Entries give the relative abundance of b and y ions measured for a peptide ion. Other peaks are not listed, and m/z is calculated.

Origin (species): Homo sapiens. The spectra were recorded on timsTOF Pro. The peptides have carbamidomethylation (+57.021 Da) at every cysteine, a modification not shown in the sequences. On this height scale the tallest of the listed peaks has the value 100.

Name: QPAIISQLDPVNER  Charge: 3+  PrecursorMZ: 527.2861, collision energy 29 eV
m/z 307.666 (I=99) (y5 2+)
m/z 418.204 (I=55) (y3)
m/z 517.273 (I=100) (y4)
m/z 523.324 (I=36) (b5)
m/z 614.326 (I=78) (y5)
m/z 642.351 (I=41) (y11 2+)
m/z 729.353 (I=53) (y6)
m/z 738.414 (I=47) (b7)
m/z 842.437 (I=46) (y7)
m/z 851.499 (I=24) (b8)

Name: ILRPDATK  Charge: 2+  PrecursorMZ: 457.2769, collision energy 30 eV
m/z 383.277 (I=58) (b3)
m/z 531.277 (I=48) (y5)
m/z 595.356 (I=100) (b5)
m/z 666.393 (I=61) (b6)
m/z 687.378 (I=70) (y6)
m/z 767.441 (I=40) (b7)
m/z 800.462 (I=75) (y7)

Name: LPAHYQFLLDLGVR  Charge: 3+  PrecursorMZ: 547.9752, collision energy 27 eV
m/z 419.240 (I=54) (b4)
m/z 429.219 (I=48) (b7 2+)
m/z 444.293 (I=39) (y4)
m/z 559.320 (I=47) (y5)
m/z 599.816 (I=99) (b10 2+)
m/z 672.404 (I=100) (y6)
m/z 680.872 (I=30) (y11 2+)
m/z 710.362 (I=57) (b6)
m/z 764.917 (I=53) (y13 2+)
m/z 785.488 (I=36) (y7)
m/z 857.430 (I=82) (b7)
m/z 932.556 (I=27) (y8)
m/z 970.515 (I=33) (b8)

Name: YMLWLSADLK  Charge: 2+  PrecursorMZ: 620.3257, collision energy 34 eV
m/z 260.197 (I=55) (y2)
m/z 295.111 (I=30) (b2)
m/z 375.224 (I=40) (y3)
m/z 408.195 (I=64) (b3)
m/z 446.261 (I=64) (y4)
m/z 533.293 (I=64) (y5)
m/z 594.274 (I=31) (b4)
m/z 646.377 (I=100) (y6)
m/z 832.456 (I=71) (y7)
m/z 945.540 (I=82) (y8)
m/z 980.455 (I=18) (b8)
m/z 1076.581 (I=30) (y9)